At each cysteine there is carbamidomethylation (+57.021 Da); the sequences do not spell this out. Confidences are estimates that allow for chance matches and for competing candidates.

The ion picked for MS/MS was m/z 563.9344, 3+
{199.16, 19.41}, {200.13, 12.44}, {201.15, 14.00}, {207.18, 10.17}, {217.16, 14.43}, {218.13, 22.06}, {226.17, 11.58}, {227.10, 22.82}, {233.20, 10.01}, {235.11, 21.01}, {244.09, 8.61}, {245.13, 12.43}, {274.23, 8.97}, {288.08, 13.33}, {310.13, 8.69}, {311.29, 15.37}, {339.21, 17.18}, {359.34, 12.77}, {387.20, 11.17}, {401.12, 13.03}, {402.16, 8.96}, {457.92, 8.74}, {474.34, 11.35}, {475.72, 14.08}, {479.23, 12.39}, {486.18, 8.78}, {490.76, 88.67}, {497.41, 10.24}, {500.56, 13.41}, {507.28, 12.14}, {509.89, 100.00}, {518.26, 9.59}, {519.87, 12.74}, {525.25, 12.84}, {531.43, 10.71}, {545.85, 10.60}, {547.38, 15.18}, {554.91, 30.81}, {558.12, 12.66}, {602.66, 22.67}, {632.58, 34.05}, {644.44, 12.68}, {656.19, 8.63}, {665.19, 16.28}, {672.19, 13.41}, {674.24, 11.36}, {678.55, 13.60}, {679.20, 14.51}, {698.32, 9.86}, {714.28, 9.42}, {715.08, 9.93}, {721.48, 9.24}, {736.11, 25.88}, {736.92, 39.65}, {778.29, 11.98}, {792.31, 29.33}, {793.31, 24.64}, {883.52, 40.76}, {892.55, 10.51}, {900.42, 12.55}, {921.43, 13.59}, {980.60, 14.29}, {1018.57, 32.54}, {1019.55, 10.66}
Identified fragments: 359.34 is y3 | 474.34 is y4 | 509.89 is y9 2+ | 632.58 is y6 | 679.20 is y13 2+ | 792.31 is y7 | 921.43 is y8 | 1018.57 is y9 | 1019.55 is y9 isotope
Proposed sequence: ADFPAGIPECGTDALR
P(correct): 99%
Modifications: only the fixed ones | Monoisotopic mass: 1688.7828 Da | Precursor error: -0.9 ppm | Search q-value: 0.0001 | Observed mass: 1688.781 Da | Residues whose order the peaks leave open: A1-F3, P4-I7, G11-T12, A14-R16

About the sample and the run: In terms of species, the sample is from Mus musculus. Sample conditions: material: oncogene-expressing (E1A, HRas G12V) mouse embryonic fibroblasts; genotype: Rnf144b knockdown (shRNA); medium: DMEM with 10% FBS. The digest was prepared with trypsin. The fragmentation method was HCD, and the measurements were made on Orbitrap Eclipse. Fragment tolerance: 0.5 m/z.